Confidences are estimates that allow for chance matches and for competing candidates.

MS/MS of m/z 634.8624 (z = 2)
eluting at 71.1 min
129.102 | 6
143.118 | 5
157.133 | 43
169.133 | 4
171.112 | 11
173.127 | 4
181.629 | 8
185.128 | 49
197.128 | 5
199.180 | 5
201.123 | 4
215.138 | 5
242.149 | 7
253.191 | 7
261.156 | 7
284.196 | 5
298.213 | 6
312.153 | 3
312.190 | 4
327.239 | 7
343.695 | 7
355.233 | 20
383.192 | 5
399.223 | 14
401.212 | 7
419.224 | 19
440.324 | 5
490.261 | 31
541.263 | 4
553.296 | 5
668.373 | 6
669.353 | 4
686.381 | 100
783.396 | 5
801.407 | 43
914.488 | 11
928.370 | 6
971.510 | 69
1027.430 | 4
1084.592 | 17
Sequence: ALIGIDPVAGTNK
Confidence in the match: high
Could also be: none close
Modified residues: none | Molecular formula: C56H97N15O18 | Theoretical neutral mass: 1267.7136 Da | Intensity explained: 88% | Bond coverage: 8 of 12 | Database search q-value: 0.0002 | Observed mass: 1267.710 Da | Cleavage: one end was not made by the enzyme | Stretches of unproven order: A1-L2, P7-V8, G10-T11, N12-K13
Peak annotations: 261.156 is y(2); 419.224 is y(4); 490.261 is y(5); 686.381 is y(7); 343.695 is y(7)(2+); 801.407 is y(8); 401.212 is y(8)(2+); 914.488 is y(9); 971.510 is y(10); 1084.592 is y(11); 185.128 is b(2); 298.213 is b(3); 355.233 is b(4); 129.102 is y(1)-H2O; 668.373 is y(7)-H2O; 669.353 is y(7)-NH3; 783.396 is y(8)-H2O; 157.133 is a(2); 327.239 is a(4); 143.118 is internal IG-CO; 169.133 is internal PV-CO; 171.112 is internal IG; 197.128 is internal PV; 284.196 is internal LIG; 312.153 is internal DPV; 383.192 is internal GIDP; 399.223 is internal IGID

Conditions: The sample analysed here came from Arabidopsis thaliana. Protein cleavage by trypsin. The mass spectrometer used was Orbitrap Fusion, with HCD as the fragmentation method.